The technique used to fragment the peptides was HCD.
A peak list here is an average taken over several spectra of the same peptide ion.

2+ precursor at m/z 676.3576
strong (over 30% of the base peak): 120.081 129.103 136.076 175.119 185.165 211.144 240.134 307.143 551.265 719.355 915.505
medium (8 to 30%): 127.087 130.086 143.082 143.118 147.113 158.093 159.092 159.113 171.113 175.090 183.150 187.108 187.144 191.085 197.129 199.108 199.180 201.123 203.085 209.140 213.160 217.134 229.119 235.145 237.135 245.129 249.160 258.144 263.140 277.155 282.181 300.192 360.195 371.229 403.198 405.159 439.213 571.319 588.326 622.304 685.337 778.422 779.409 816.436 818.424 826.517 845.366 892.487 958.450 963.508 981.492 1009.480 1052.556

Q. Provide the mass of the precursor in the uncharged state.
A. The value is 1350.701 Da, the product of (m/z − 1.00728) and 2.

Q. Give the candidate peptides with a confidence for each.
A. {"ASVIYVPAPFC(+57.02)K": 0.99}

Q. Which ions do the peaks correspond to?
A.
120.081  imm F
129.103  y1-H2O
130.086  y1-NH3
136.076  imm Y
147.113  y1
159.113  internal SV-CO
185.165  internal VI-CO
187.108  internal SV
197.129  internal VP
213.160  internal VI
217.134  internal PF-CO
235.145  internal YV-CO
240.134  b3-H2O
245.129  internal PF
249.160  internal IY-CO
258.144  b3
263.140  internal YV
277.155  internal IY
282.181  internal SVI-H2O
300.192  internal SVI
307.143  y2
360.195  internal YVP
371.229  b4
405.159  internal PFC(+57.02)
551.265  y4
622.304  y5
719.355  y6
818.424  y7
981.492  y8

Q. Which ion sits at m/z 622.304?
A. The identity of the m/z 622.304 peak is y5: the last 5 residues (APFCK), charge 1+.

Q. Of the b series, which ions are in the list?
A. b3 and b4.

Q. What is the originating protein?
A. Succinate--CoA ligase [ADP-forming] subunit alpha (sucD, P0AGE9), residues 68 to 79.

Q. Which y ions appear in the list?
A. y1, y2, y4, y5, y6, y7 and y8.